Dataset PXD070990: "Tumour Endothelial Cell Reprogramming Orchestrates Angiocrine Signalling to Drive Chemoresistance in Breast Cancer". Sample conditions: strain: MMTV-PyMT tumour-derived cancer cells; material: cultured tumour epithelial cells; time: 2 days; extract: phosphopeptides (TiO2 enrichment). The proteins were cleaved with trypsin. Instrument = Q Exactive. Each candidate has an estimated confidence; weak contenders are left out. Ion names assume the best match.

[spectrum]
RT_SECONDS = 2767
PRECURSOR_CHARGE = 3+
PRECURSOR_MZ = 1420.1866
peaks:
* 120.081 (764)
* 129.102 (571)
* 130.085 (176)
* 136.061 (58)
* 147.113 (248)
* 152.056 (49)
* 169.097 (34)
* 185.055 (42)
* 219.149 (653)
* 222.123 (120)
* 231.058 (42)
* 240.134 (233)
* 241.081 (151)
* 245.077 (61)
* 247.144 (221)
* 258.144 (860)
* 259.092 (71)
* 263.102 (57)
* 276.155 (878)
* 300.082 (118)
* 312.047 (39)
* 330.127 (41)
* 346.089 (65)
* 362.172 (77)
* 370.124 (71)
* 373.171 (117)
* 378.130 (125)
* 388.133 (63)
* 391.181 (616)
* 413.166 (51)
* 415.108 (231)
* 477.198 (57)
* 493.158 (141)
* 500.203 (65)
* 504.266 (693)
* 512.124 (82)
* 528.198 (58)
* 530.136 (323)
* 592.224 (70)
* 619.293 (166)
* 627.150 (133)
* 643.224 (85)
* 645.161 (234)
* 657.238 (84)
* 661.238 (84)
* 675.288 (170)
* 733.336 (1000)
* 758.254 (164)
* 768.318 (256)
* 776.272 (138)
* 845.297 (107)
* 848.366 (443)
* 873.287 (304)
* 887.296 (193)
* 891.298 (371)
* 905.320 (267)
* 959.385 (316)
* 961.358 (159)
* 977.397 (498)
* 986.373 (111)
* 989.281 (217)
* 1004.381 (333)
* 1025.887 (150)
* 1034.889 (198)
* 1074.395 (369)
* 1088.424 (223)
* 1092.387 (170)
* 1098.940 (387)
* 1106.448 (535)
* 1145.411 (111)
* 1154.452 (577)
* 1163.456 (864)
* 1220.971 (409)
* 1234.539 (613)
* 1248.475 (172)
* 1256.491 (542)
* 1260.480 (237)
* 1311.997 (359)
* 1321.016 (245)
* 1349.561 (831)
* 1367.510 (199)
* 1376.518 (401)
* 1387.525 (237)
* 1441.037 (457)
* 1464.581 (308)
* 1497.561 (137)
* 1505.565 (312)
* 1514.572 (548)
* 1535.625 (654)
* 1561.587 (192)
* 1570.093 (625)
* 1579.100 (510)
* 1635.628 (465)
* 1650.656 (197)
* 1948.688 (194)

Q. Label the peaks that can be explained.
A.
* 147.113 = y1
* 276.155 = y2
* 391.181 = y3
* 504.266 = y4
* 619.293 = y5
* 733.336 = y6
* 848.366 = y7
* 977.397 = y8
* 1106.448 = y9
* 1234.539 = y10
* 1349.561 = y11
* 675.288 = y11^2+
* 1464.581 = y12
* 1535.625 = y13
* 768.318 = y13^2+
* 1650.656 = y14
* 1034.889 = y17^2+
* 1098.940 = y18^2+
* 1163.456 = y19^2+
* 1220.971 = y20^2+
* 1256.491 = y21^2+
* 1321.016 = y22^2+
* 1514.572 = y25^2+
* 1579.100 = y26^2+
* 1635.628 = y27^2+
* 247.144 = b2
* 362.172 = b3
* 477.198 = b4
* 592.224 = b5
* 989.281 = b8
* 129.102 = y1-H2O
* 130.085 = y1-NH3
* 258.144 = y2-H2O
* 373.171 = y3-H2O
* 959.385 = y8-H2O
* 1088.424 = y9-H2O
* 961.358 = y16-H2O^2+
* 1025.887 = y17-H2O^2+
* 1154.452 = y19-H2O^2+
* 1311.997 = y22-H2O^2+
* 1376.518 = y23-H2O^2+
* 1441.037 = y24-H2O^2+
* 1505.565 = y25-H2O^2+
* 1570.093 = y26-H2O^2+
* 661.238 = b6-H3PO4
* 776.272 = b7-H3PO4
* 891.298 = b8-H3PO4
* 1004.381 = b9-H3PO4
* 219.149 = a2
* 1387.525 = prec-H3PO4^3+
* 241.081 = internal EE-H2O
* 245.077 = internal DE
* 259.092 = internal EE
* 263.102 = internal FD
* 330.127 = internal EEA
* 346.089 = internal DDD
* 370.124 = internal EEE-H2O
* 378.130 = internal FDD
* 388.133 = internal EEE
* 493.158 = internal FDDD
* 120.081 = immonium F

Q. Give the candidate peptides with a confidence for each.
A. {"VFDDDS[+79.9663]DDIEEEEEADEKEC[+57.0215]EDADDKEEDNDIDEK": "99%"}

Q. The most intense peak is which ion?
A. The ion observed at m/z 733.336 is y6. It represents the last 6 residues (NDIDEK), charge 1+.

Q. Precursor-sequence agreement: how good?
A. The calculated m/z comes out at 1420.1867, for an error of -0.1 ppm.

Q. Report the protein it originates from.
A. 17S U2 SnRNP complex component HTATSF1 (Htatsf1, Q8BGC0), residues 640 to 674.